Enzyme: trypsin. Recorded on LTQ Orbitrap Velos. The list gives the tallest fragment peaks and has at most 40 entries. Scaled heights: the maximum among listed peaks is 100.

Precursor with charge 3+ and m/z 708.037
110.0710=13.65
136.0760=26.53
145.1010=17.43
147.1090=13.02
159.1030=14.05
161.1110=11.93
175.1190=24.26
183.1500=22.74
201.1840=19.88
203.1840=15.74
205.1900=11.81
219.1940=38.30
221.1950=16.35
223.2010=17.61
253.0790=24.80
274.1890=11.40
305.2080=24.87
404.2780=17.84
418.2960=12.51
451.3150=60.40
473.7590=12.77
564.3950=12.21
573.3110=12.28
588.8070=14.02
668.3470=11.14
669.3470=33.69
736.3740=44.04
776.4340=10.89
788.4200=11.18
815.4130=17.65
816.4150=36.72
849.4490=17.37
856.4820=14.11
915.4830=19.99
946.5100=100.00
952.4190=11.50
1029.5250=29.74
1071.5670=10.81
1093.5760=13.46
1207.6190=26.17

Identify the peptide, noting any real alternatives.
[iTRAQ8plex]-YSNFVNFPIYLNGNR
Reliability: near certain, 99%

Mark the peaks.
immonium Y 136.0760
y1 175.1190
y8 2+ 473.7590
y5 573.3110
b3 669.3470
y6 736.3740
a4 788.4200
b4 816.4150
y7 849.4490
b5 915.4830
y8 946.5100
b6 1029.5250
y9 1093.5760
y10 1207.6190

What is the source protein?
Heat shock protein 90 (PTTT1_LOCUS43166, A0A8J9X8K3), residues 294 to 308.

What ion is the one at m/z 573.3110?
m/z 573.3110 is assigned as y5, that is, the last 5 residues (LNGNR), charge 1+.

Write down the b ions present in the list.
b3, b4, b5 and b6.